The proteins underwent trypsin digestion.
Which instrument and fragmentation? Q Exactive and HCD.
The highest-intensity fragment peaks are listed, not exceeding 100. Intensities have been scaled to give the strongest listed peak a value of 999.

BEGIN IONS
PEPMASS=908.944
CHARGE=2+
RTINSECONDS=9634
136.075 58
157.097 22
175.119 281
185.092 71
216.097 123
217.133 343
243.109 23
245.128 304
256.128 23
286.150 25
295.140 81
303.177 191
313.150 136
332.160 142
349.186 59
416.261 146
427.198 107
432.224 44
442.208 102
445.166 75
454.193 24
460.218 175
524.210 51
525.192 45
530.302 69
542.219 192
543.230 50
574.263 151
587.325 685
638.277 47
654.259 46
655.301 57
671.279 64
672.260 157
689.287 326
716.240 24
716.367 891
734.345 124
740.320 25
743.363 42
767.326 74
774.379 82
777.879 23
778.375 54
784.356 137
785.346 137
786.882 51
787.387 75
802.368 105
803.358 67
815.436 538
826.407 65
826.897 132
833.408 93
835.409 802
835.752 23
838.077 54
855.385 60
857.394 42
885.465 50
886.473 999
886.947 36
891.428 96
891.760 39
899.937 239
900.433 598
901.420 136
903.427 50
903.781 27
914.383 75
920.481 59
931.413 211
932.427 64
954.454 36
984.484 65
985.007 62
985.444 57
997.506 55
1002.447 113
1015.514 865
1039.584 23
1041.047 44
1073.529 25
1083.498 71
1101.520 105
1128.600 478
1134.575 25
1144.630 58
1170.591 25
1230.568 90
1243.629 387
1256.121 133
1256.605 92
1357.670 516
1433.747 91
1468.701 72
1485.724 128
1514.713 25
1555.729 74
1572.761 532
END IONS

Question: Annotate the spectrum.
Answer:
y8: 886.47
y6: 716.37
y9: 1015.51
y15++: 835.41
y5: 587.33
precursor-NH3++: 900.43
y7: 815.44
y14: 1572.76
y12: 1357.67
y10: 1128.60
y11: 1243.63
a2: 217.13
b6: 689.29
b2: 245.13
y1: 175.12
precursor-H2O++: 899.94
b8: 931.41
int(PSQND): 542.22
y2: 303.18
b4: 460.22
b6-NH3: 672.26
b5: 574.26
y3: 416.26
b3: 332.16
b7-NH3: 785.35
b7-H2O: 784.36
int(PSQ): 313.15
y15-NH3++: 826.90
y13: 1485.72
int(SQ): 216.10
b9: 1002.45
b7: 802.37
b10: 1101.52
b4-H2O: 442.21
b11: 1230.57
a7: 774.38
int(PSQ-H2O): 295.14
y14++ isotope: 787.39
b8-NH3: 914.38
int(SQND): 445.17
y14-NH3: 1555.73
y13-NH3: 1468.70
int(PS): 185.09
y4: 530.30
y15-H2O++: 826.41
b6-H2O: 671.28
int(PSQNDL): 655.30
y9-H2O: 997.51
y14-NH3++: 778.38
y14++: 786.88
a4: 432.22
y13++: 743.36
y2-NH3: 286.15
a10: 1073.53
b14: 1514.71
int(QN): 243.11
y14-H2O++: 777.88
int(PS-CO): 157.10

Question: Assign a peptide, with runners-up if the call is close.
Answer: FPSQNDLEAVQ(deam)GNIQR, probability 0.99